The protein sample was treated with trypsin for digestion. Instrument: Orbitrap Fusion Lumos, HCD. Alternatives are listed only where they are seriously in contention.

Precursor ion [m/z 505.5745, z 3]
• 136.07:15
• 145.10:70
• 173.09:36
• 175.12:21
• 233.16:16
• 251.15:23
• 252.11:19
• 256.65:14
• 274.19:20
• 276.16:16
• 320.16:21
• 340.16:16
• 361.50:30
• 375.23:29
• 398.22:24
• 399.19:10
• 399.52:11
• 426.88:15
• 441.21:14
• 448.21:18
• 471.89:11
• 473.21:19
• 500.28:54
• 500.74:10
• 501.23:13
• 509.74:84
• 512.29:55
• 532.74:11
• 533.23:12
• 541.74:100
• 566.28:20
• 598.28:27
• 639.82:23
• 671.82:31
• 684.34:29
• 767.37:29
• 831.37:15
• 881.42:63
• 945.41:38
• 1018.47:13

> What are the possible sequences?
TAFLHNM(ox)GDHVTR (prob. 99%)

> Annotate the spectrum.
  145.10 a2+
  173.09 b2+
  175.12 y1+
  251.15 internal LH
  252.11 internal HN
  256.65 y4++
  276.16 y2+
  320.16 b3+
  375.23 y3+
  398.22 internal FLH
  399.19 y10+++
  399.52 y10+++ iso1
  441.21 y8-CH4SO++
  448.21 y11+++
  471.89 y12+++
  473.21 y8++
  509.74 y9-CH4SO++
  512.29 y4+
  532.74 y9-H2O++
  533.23 y9-NH3++
  541.74 y9++
  566.28 y10-CH4SO++
  598.28 y10++
  639.82 y11-CH4SO++
  671.82 y11++
  684.34 b6+
  767.37 y7-CH4SO+
  831.37 b7+
  881.42 y8-CH4SO+
  945.41 y8+
  1018.47 y9-CH4SO+